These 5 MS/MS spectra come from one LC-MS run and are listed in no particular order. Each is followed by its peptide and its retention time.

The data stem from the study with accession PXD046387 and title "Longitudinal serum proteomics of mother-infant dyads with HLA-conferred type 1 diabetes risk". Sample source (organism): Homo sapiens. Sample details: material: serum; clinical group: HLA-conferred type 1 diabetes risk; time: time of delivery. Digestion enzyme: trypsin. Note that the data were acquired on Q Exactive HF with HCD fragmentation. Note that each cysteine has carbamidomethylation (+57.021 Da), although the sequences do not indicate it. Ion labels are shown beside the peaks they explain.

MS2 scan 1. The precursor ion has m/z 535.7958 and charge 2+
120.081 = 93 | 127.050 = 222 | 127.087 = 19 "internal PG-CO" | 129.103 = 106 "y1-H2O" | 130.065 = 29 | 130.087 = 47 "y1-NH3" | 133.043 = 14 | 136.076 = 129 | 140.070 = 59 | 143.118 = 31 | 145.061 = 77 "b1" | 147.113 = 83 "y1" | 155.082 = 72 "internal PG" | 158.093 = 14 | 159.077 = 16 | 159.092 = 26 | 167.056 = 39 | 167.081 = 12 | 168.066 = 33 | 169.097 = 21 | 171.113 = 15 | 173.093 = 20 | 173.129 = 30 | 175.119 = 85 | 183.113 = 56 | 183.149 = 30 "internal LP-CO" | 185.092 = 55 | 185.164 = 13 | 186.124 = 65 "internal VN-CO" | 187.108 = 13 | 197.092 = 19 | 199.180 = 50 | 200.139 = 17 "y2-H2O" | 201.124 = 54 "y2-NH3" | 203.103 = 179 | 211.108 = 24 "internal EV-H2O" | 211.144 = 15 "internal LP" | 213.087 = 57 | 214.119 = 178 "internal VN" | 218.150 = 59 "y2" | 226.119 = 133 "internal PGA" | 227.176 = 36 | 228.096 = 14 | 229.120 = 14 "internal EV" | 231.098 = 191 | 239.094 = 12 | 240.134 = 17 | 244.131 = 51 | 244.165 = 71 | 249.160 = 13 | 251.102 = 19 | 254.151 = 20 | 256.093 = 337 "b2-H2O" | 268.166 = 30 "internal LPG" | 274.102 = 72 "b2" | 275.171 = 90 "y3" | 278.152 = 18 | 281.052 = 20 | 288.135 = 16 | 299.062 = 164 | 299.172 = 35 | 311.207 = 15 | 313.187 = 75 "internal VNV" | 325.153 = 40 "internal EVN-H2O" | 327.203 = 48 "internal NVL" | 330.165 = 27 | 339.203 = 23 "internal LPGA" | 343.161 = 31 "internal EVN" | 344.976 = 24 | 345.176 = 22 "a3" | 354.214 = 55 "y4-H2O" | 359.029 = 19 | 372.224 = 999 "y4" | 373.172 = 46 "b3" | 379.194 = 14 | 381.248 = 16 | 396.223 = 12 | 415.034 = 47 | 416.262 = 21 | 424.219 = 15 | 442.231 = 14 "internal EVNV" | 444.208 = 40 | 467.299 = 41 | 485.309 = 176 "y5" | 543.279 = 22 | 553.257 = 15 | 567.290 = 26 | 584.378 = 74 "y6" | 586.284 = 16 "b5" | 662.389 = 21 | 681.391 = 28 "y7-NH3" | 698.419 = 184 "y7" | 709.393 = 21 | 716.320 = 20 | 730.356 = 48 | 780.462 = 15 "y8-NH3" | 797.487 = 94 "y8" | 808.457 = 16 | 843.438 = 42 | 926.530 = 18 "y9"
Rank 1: (+43.01)-TEVNVLPGAK, 0.90
tR = 27.8 min

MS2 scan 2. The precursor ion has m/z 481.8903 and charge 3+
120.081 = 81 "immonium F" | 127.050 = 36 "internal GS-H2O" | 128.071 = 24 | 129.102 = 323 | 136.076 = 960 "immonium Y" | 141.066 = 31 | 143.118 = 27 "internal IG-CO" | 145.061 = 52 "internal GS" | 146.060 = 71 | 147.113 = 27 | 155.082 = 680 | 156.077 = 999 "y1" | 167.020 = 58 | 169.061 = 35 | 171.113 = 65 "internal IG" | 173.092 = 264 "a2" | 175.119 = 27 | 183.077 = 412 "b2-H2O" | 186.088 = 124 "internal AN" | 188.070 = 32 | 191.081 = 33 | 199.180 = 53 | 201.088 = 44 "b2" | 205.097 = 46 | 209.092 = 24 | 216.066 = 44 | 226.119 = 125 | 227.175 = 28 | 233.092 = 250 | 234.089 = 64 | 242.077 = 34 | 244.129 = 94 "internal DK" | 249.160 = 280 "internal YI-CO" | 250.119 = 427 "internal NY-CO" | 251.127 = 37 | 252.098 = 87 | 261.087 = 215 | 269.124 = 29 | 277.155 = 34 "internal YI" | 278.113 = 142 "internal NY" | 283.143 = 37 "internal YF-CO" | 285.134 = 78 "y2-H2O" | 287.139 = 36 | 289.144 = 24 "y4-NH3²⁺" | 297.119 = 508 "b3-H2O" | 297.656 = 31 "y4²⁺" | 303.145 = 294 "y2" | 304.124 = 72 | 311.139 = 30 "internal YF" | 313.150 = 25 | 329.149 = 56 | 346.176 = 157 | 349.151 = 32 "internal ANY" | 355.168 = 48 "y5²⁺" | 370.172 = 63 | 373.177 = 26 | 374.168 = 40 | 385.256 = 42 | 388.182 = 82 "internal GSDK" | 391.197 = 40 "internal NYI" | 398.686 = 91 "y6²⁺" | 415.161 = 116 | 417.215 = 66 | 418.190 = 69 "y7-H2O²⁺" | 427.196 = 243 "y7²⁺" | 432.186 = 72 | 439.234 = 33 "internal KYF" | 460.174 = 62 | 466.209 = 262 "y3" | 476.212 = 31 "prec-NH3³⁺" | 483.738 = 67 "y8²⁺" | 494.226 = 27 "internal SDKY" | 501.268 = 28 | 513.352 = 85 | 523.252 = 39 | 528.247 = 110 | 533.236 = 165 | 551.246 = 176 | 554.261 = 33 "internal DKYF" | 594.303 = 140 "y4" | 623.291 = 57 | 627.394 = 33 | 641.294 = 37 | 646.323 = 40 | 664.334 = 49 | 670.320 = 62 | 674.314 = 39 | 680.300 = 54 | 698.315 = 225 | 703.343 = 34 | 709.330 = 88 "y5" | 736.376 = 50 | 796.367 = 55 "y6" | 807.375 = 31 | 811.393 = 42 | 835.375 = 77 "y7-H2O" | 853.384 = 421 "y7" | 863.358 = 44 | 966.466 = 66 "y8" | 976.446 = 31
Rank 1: EANYIGSDKYFH, 0.99
tR = 20.7 min

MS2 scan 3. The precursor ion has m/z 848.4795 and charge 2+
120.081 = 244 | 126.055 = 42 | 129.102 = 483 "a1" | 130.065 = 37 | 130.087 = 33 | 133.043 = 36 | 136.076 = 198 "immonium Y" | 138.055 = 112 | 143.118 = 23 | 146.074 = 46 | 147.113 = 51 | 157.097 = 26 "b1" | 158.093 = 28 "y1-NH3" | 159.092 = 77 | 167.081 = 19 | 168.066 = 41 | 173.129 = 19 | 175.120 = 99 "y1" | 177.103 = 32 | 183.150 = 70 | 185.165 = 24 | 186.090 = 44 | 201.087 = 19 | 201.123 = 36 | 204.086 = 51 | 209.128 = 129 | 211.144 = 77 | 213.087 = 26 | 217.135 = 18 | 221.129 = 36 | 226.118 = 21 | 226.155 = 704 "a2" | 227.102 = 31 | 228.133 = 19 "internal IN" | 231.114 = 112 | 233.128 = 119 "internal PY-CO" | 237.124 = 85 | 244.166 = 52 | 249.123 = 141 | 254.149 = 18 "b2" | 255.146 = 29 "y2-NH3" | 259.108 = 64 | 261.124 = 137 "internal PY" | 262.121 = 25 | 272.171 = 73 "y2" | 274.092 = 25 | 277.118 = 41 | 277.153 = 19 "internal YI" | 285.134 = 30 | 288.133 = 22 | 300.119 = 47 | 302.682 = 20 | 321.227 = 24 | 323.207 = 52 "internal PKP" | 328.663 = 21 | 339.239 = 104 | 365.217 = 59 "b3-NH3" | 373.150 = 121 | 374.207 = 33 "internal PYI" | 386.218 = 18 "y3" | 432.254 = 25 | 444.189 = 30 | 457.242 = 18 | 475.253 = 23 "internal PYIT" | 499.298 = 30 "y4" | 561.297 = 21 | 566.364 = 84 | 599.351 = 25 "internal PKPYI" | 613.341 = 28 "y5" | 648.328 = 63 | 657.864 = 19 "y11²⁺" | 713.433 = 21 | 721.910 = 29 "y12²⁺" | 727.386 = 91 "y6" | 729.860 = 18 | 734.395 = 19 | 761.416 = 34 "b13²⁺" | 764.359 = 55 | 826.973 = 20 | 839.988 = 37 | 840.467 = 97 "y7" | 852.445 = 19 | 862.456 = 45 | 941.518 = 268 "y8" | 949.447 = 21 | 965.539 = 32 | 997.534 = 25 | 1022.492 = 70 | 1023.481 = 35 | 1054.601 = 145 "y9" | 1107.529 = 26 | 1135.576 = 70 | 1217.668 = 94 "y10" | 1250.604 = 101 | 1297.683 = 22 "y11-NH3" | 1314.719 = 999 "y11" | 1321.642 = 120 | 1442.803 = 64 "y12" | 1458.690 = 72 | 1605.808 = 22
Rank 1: (+43.01)-LPKPYITINNLNPR, 0.85
tR = 33.1 min

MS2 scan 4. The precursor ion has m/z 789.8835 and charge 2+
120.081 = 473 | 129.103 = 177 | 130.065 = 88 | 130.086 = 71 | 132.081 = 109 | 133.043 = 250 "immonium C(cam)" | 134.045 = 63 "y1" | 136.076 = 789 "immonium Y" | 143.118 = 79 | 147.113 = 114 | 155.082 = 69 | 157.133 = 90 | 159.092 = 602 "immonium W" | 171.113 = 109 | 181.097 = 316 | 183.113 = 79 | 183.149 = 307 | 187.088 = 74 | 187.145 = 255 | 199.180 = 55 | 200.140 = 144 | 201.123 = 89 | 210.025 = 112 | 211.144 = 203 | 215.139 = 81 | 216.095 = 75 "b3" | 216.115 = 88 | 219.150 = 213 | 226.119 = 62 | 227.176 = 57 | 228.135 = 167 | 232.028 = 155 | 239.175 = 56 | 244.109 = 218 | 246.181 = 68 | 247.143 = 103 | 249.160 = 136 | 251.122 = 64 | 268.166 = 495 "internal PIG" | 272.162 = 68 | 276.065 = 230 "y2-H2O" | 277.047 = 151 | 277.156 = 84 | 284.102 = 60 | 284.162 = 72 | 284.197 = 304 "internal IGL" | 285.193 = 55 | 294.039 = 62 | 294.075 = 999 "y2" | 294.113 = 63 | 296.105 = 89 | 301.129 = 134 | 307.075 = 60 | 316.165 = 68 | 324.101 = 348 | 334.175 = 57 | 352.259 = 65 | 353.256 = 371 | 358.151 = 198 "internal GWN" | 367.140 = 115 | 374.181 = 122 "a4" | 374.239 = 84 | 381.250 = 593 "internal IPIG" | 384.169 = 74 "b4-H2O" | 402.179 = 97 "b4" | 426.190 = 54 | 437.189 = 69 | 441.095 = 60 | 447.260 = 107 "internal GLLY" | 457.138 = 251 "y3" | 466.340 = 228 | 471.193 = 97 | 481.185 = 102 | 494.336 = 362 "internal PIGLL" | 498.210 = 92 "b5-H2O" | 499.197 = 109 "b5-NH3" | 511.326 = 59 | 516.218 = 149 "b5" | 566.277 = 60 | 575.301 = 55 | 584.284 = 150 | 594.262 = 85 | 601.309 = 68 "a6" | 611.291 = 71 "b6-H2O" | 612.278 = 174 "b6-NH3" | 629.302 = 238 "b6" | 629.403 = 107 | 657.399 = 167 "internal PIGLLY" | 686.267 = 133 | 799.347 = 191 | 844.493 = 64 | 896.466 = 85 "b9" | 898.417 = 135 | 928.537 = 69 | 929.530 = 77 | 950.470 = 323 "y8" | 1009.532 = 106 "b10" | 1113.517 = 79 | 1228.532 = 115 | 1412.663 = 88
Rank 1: SAGWNIPIGLLYCD, 0.99
tR = 40.4 min

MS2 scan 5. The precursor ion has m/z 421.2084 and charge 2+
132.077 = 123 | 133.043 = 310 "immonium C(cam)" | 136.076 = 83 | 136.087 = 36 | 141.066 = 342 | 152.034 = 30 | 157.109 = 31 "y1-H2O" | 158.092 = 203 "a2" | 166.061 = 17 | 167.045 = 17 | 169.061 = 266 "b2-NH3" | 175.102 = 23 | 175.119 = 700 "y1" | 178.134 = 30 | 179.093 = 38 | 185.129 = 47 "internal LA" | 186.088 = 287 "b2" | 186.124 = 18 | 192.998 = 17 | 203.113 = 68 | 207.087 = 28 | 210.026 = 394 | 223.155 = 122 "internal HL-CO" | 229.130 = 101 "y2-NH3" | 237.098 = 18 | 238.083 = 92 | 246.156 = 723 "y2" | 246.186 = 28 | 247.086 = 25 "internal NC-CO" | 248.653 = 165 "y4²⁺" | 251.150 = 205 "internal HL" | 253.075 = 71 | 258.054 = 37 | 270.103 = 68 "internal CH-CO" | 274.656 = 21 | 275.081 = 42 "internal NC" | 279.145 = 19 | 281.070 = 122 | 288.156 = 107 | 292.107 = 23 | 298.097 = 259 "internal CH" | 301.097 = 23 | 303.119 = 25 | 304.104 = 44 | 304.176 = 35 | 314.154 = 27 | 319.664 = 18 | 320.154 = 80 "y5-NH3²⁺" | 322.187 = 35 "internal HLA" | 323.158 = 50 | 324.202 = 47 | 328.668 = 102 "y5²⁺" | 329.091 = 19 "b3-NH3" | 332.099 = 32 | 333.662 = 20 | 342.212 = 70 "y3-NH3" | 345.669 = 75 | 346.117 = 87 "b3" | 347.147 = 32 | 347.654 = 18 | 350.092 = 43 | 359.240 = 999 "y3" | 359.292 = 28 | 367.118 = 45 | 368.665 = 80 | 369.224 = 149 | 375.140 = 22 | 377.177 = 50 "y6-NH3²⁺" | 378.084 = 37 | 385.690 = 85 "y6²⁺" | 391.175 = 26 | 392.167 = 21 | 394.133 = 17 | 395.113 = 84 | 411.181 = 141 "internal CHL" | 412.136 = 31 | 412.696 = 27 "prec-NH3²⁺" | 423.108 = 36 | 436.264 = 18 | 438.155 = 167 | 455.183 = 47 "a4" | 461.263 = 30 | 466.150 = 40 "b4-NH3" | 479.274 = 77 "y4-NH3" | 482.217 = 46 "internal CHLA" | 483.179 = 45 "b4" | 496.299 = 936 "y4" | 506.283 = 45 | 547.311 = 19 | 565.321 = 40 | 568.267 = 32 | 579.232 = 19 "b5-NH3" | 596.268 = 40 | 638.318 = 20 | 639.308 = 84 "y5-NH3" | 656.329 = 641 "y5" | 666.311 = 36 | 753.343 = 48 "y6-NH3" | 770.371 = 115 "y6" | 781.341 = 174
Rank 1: ANCHLAR, 0.99
tR = 10.9 min